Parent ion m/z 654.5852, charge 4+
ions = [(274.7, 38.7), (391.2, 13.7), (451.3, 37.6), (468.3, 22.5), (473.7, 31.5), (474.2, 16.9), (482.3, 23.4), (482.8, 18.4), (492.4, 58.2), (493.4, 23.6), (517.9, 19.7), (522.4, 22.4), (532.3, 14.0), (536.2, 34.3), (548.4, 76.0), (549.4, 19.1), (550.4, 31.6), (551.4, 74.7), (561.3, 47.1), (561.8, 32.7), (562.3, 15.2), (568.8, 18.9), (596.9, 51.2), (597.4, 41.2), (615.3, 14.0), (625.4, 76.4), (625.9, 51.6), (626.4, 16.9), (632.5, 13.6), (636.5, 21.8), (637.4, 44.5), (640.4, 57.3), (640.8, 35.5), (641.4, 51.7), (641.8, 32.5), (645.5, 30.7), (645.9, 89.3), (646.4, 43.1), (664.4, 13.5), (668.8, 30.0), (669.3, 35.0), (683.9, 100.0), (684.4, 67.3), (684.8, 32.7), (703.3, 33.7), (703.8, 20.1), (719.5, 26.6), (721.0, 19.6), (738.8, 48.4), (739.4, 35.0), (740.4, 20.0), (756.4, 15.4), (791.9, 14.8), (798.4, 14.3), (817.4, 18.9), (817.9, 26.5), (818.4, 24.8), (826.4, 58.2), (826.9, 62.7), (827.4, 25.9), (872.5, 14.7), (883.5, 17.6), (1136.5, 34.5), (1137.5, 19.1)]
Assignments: y1 +K[iTRAQ8plex] 451.3, y2 +P 548.4, y4 +GN 719.5, y6^2 +IM 482.3, y7^2 +A 517.9, y9^2 +AS 596.9, y10^2 +S 640.4, y11^2 +S 683.9, y14^2 +GDL 826.4, b1 +[iTRAQ8plex]-Y 468.3, b2 +F 615.3, b4 +DS 817.4, b7 +FGD 1136.5, b9^2 +LS 668.8, b12^2 +SAS 791.9, b14^2 +AI 883.5, y2 iso1 549.4, b7 iso1 1137.5
Putative peptide: [iTRAQ8plex]-YFDSFGDLSSASAIMGNPK[iTRAQ8plex] (prob. 99%)
PTMs: an iTRAQ 8-plex tag on the N-terminus and an iTRAQ 8-plex tag on K19; Monoisotopic mass: 2614.3199 Da; Error: -3.1 ppm; Explained intensity: 29%; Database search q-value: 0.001; Neutral mass: 2614.312 Da

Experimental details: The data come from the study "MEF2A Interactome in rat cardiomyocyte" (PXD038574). Species sampled: Rattus norvegicus. Experimental condition: strain: Sprague Dawley; material: primary neonatal cardiomyocytes; treatment: anti-Flag immunoprecipitation; medium: DMEM/F12 with 10% fetal bovine serum; mixed conditions: 3 Flag-MEF2A transfected and 3 non-transfected control IPs. Proteins were digested with trypsin. Mass spectrometer Orbitrap Fusion, fragmentation CID. Fragment m/z values are accurate only to about 0.5.